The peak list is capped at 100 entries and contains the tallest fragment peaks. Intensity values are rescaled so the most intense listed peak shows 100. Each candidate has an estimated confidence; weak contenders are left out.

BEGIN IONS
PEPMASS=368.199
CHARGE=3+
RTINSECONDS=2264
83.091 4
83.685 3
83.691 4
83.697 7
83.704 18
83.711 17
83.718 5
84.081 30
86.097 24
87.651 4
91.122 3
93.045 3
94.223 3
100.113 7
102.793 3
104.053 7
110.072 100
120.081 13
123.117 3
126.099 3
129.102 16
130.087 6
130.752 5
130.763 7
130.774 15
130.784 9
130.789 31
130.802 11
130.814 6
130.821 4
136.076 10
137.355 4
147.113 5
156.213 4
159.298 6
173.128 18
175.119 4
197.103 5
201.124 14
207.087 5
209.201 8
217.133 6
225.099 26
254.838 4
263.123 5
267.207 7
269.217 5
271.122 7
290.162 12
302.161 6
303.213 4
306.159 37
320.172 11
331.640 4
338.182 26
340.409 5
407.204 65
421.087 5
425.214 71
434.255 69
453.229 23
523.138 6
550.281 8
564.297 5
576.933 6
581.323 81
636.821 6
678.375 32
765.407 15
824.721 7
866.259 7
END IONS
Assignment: HSISPFMRK (prob. 99%)
Molecular formula: C49H79N15O12S
Matched intensity: 63%
Cleavages seen: 7 of 8
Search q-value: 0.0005
Matched peaks: y1+ 147.113 | y2+ 303.213 | y3+ 434.255 | y4+ 581.323 | y5+ 678.375 | y6+ 765.407 | b2+ 225.099 | b3+ 338.182 | b4+ 425.214 | y1-H2O+ 129.102 | y1-NH3+ 130.087 | y4-NH3+ 564.297 | b2-H2O+ 207.087 | b3-H2O+ 320.172 | b4-H2O+ 407.204 | a2+ 197.103 | SI-CO internal 173.128 | SI internal 201.124 | imm K-NH3 84.081 | imm L/I 86.097 | imm M 104.053 | imm H 110.072 | imm F 120.081

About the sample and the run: The specimen is from Homo sapiens. Recorded for this sample: material: leukemic blasts; clinical group: acute myeloid leukemia; extract: MHC class I peptides. The peptides were not produced by a protease digestion step. Source instrument: Q Exactive HF.